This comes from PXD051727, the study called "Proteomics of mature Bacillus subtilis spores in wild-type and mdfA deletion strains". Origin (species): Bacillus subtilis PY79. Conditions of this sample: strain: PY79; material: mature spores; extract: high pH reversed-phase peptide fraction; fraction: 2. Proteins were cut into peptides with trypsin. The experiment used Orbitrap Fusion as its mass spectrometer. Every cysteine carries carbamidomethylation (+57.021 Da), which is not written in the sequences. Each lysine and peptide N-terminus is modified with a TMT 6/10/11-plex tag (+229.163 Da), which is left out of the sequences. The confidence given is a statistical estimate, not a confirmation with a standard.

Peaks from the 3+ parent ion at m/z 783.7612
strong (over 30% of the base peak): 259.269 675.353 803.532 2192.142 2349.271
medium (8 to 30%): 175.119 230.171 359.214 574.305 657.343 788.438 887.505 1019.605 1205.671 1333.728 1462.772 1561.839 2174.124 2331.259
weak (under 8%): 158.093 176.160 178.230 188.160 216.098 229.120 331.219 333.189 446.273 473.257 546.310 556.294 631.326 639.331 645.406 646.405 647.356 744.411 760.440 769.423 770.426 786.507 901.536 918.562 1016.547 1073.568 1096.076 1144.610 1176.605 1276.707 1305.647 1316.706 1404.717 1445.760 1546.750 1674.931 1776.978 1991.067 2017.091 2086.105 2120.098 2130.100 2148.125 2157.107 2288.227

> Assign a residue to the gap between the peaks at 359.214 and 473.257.
Spacing 114.043 -> asparagine (N), residue mass 114.043.

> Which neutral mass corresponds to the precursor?
With 1.00728 as the proton mass, (m/z − 1.00728) × 3 = 2348.262 Da.

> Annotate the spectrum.
158.09 y1-NH3; 175.12 y1; 216.10 int. NT; 229.12 int. VE; 230.17 cleaved tag; 331.22 a1; 333.19 y3; 359.21 b1; 446.27 y4; 473.26 b2; 546.31 a3; 556.29 b3-H2O; 574.31 b3; 647.36 a4; 657.34 b4-H2O; 675.35 b4; 760.44 a5; 770.43 b5-H2O; 786.51 y5-NH3; 788.44 b5; 803.53 y5; 887.51 b6; 901.54 y6-NH3; 918.56 y6; 1016.55 b7; 1019.61 y7; 1073.57 b8; 1144.61 b9; 1205.67 y9; 1276.71 y10; 1316.71 y11-NH3; 1333.73 y11; 1462.77 y12; 1546.75 b13; 1561.84 y13; 1674.93 y14; 1991.07 y17; 2017.09 b15; 2086.11 b16-H2O; 2349.27 prec

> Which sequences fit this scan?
{"ENTTIVEGAGETDKISAR": 0.99}

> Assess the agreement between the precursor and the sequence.
theoretical_mz=783.7602; error=+1.2 ppm.

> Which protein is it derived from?
Chaperonin GroEL (groEL, P28598), residues 326 to 343.

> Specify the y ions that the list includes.
y1, y3, y4, y5, y6, y7, y9, y10, y11, y12, y13, y14 and y17.

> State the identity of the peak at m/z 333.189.
The ion observed at m/z 333.189 is y3. It represents the last 3 residues (SAR), charge 1+.